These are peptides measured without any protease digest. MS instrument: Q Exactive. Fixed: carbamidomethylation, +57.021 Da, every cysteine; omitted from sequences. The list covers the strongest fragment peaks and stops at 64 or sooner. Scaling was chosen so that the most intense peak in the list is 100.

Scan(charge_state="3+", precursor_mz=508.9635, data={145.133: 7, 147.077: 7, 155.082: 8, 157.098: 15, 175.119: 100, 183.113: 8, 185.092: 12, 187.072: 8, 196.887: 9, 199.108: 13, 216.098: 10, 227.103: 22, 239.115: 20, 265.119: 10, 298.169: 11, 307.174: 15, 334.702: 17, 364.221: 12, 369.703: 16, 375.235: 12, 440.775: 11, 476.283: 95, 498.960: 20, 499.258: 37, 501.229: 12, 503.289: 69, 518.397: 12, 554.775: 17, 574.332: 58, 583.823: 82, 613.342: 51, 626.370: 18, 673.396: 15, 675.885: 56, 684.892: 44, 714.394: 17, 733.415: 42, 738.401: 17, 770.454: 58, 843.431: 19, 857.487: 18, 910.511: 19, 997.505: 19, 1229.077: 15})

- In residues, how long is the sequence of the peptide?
  13 amino acid residues.

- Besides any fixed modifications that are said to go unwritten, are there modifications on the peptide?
  No.

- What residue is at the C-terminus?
  R, arginine.

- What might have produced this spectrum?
  RQQVRSPVTNIAR - confident, 99%

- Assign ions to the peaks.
  y1 175.12, y5 574.33, y6 673.40, y7 770.45, y8 857.49, y12(2+) 684.89, b5(2+) 334.70, b8(2+) 476.28, b10(2+) 583.82, b12(2+) 675.89, b6-NH3 738.40, b6-NH3(2+) 369.70, p-NH3(3+) 503.29, internal SP-CO 157.10, internal SP 185.09, internal TN 216.10

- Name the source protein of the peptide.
  AP-2 complex subunit mu (Ap2m1, P84091, Mus musculus), residues 40 to 52.

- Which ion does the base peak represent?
  The signal at m/z 175.119 is annotated y1: the last residue (R), charge 1+.

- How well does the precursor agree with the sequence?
  Computed m/z 508.9621, giving +2.8 ppm error.

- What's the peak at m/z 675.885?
  At m/z 675.885 the ion is b12(2+), which denotes the first 12 residues (RQQVRSPVTNIA), charge 2+.